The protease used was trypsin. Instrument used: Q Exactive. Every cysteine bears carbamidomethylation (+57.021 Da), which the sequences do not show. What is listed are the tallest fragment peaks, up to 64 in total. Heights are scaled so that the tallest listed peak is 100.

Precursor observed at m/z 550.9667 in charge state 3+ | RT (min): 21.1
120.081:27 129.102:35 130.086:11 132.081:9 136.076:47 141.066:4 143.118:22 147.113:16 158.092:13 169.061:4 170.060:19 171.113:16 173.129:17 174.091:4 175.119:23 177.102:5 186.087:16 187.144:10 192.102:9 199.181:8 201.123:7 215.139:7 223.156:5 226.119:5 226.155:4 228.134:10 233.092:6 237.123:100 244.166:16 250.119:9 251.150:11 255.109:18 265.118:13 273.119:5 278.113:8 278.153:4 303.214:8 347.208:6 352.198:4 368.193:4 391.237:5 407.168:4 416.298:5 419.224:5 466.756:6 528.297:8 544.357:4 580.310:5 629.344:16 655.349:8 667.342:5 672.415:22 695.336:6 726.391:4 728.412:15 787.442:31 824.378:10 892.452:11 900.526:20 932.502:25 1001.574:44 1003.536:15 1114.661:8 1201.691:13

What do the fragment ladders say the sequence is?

The precursor is at m/z 550.9667, its charge is 3+, and its neutral mass is 1649.878 Da.

y ions: C-terminus first, starting mass water plus a proton (19.018):
y1 175.119: +156.101 = R
y2 303.214: +128.095 = K
y3 416.298: +113.084 = L/I
y4 544.357: +128.059 = Q
y5 672.415: +128.058 = Q
y6 787.442: +115.027 = D
y7 900.526: +113.084 = L/I
y8 1001.574: +101.048 = T
y9 1114.661: +113.087 = L/I
y10 1201.691: +87.030 = S
From the final y ion to the whole peptide (MH+): 449.19 = a gap that this step does not resolve

What the steps support is <449.19>SLTLDQQLKR; they leave the rest open. L is written for L/I.

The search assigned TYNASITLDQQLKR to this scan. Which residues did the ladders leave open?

- TYNA: calculated 449.191, observed 449.19
Calculated mass 1649.874 Da; observed 1649.878 Da.

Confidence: 0.99
Peak identities: 136.076 (imm Y) | 158.092 (y1-NH3) | 173.129 (int SI-CO) | 175.119 (y1) | 186.087 (int NA) | 187.144 (int IT-CO) | 201.123 (int SI) | 215.139 (int IT) | 237.123 (a2) | 250.119 (int YN-CO) | 255.109 (int NAS-H2O) | 265.118 (b2) | 273.119 (int NAS) | 278.113 (int YN) | 303.214 (y2) | 416.298 (y3) | 544.357 (y4) | 672.415 (y5) | 787.442 (y6) | 900.526 (y7) | 1001.574 (y8) | 1114.661 (y9) | 1201.691 (y10)